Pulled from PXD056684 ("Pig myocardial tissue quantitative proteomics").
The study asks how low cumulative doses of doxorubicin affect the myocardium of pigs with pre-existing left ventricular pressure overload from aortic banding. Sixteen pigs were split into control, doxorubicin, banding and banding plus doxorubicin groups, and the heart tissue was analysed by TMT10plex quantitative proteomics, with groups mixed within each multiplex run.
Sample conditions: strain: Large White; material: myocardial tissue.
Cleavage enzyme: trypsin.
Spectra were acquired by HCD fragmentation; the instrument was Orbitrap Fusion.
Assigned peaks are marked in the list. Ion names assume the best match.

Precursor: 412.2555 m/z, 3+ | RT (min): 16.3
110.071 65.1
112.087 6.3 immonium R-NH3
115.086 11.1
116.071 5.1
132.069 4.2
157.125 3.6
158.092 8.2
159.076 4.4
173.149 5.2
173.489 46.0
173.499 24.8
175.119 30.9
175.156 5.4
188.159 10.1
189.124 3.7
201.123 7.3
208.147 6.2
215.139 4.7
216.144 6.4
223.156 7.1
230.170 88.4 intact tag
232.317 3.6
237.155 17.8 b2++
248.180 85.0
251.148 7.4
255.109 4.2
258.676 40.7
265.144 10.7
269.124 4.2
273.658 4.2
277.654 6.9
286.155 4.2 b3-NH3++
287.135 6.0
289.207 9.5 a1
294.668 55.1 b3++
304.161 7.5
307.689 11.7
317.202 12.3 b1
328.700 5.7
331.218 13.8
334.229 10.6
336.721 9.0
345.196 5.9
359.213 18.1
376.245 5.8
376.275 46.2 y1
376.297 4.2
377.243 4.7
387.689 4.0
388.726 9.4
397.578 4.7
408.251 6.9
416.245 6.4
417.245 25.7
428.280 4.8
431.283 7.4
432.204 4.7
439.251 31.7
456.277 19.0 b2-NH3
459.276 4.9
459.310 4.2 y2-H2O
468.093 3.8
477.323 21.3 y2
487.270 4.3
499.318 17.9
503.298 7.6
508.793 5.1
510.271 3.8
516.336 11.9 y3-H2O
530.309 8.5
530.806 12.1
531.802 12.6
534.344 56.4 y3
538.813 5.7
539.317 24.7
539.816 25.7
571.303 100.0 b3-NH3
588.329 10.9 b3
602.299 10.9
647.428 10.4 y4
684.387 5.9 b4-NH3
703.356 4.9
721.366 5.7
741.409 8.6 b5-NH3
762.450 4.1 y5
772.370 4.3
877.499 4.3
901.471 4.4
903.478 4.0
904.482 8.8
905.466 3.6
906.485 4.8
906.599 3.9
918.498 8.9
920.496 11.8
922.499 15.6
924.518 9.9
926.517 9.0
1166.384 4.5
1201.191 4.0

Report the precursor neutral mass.
With 1.00728 as the proton mass, (m/z − 1.00728) × 3 = 1233.745 Da.

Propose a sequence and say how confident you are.
[TMT6plex]-SRDIGTK[TMT6plex] (99%)

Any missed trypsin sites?
1, on the C-terminal side of R2.